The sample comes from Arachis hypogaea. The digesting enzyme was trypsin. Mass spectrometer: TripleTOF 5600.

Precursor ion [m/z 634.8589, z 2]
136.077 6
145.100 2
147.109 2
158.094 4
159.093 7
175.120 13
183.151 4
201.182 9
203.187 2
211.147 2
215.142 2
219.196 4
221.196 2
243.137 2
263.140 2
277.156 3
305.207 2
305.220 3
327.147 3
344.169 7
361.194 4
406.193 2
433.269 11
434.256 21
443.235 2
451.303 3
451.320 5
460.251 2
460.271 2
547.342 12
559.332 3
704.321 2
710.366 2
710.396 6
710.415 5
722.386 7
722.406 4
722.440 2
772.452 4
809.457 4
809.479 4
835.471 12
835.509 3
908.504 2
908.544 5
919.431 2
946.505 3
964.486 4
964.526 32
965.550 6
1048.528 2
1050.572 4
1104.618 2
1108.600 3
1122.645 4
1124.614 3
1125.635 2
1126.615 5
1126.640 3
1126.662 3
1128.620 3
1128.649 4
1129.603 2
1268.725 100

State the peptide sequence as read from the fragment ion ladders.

Precursor: m/z 634.8589; charge: 2+; neutral mass: 1267.703 Da.

y ions in order from the C-terminus, measured from water plus a proton (19.018):
y1 175.120: +156.102 = R
y2 361.194: +186.074 = W
y3 460.271: +99.077 = V
y4 559.332: +99.061 = V
y5 722.406: +163.074 = Y
y6 835.471: +113.065 = L/I
Taking the last y ion from MH+ leaves 433.24 = E with the terminal +304.21

Start at 1.007 (a proton) and follow the b series from the N-terminus:
b1 434.256: +433.249 = E with the terminal +304.21
b2 547.342: +113.086 = L/I
b3 710.396: +163.054 = Y
b4 809.479: +99.083 = V
b5 908.544: +99.065 = V
Remaining mass between the last b ion and MH+ - H2O: 342.16 = an unresolved gap

So the match is [+304.2054]-EIYVVWR, and its mass works out to 1267.723 Da. The ladders do not distinguish L from I.

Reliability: very high, 99%
What each peak is:
mz,ion
434.256,b1
175.120,y1
835.471,y6
547.342,b2
159.093,imm W
344.169,y2-17
710.396,b3
136.077,imm Y
908.544,b5
158.094,y1-17
809.479,b4
722.406,y5
361.194,y2
559.332,y4
460.271,y3
443.235,y3-17